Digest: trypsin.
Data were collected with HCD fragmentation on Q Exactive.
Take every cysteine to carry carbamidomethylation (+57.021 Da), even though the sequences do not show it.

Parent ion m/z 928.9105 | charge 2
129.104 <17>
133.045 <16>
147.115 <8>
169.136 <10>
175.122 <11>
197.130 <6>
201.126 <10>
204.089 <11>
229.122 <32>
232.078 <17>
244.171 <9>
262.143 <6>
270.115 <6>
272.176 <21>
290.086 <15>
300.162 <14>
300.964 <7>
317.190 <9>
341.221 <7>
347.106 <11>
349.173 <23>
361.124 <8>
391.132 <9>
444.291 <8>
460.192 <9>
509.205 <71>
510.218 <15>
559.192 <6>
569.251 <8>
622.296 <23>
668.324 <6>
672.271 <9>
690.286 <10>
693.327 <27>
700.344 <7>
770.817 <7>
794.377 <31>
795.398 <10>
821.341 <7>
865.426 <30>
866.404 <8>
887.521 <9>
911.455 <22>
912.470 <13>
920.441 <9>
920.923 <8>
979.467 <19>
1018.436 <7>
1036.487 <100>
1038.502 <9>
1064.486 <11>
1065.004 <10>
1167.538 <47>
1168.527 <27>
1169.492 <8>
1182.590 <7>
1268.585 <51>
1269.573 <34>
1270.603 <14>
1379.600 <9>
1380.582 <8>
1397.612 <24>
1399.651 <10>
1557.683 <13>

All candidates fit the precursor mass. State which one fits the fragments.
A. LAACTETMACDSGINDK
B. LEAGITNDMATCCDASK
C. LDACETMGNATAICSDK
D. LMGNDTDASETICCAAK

Pick C, LDACETMGNATAICSDK.

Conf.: 99%
Fragment annotation: y_1-18 at 129.104, immonium C(cam) at 133.045, y_1 at 147.115, a_2 at 201.126, b_2 at 229.122, internal-AC at 232.078, y_2 at 262.143, internal-CE at 290.086, b_3 at 300.162, internal-DAC at 347.106, y_3 at 349.173, internal-ACE at 361.124, internal-CET at 391.132, b_4 at 460.192, y_4 at 509.205, y_5 at 622.296, b_6-18 at 672.271, b_6 at 690.286, y_6 at 693.327, y_14-17(2+) at 770.817, y_7 at 794.377, b_7 at 821.341, y_8 at 865.426, y_9 at 979.467, y_10 at 1036.487, y_11 at 1167.538, y_12 at 1268.585, y_13-18 at 1379.600, y_13-17 at 1380.582, y_13 at 1397.612, y_14 at 1557.683